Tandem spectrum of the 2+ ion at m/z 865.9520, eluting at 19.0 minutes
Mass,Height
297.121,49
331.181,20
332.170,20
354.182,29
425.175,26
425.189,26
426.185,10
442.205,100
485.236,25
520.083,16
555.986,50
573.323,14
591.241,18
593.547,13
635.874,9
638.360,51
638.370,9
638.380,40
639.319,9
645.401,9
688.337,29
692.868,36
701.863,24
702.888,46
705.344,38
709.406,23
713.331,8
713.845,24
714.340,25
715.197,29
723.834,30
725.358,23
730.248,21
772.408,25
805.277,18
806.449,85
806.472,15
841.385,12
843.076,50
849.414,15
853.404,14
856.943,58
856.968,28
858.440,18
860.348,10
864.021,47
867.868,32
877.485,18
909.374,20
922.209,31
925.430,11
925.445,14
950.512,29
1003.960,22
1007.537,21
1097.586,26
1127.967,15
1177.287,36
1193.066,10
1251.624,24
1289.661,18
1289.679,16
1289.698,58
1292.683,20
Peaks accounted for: 638.360: y6 | 709.406: y7 +A | 806.449: y8 +P | 877.485: y9 +A | 1289.679: y13 | 442.205: b5 | 725.358: b8 +PSV | 925.430: b10 +EA | 297.121: b4-NH3 | 425.175: b5-NH3 | 713.845: b15-NH3++ | 856.943: prec-H2O++ | 714.340: b15-NH3++ isotope
What it could be:
#1 QGGAQPSVEAPAPPRPTA (probable, 90%)
Modifications: none; Formula: C74H119N23O25; Calculated mass: 1729.8747 Da; Precursor mass error: +8.5 ppm; Backbone bonds with an ion: 6 of 17; Taxon: Mus musculus; Neutral mass: 1729.889 Da

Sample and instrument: Sample from Mus musculus. The study builds a DIA-MS peptidomics workflow for mouse plasma, using organ-derived peptides to make empirical spectral libraries. Peptide extracts from plasma and eleven organs were acquired by DDA and DIA, used to build libraries, and then applied to plasma DIA data. Sample conditions: material: liver; extract: endogenous peptide extract. Undigested sample; no protease applied. Measurements were performed with timsTOF HT as the instrument.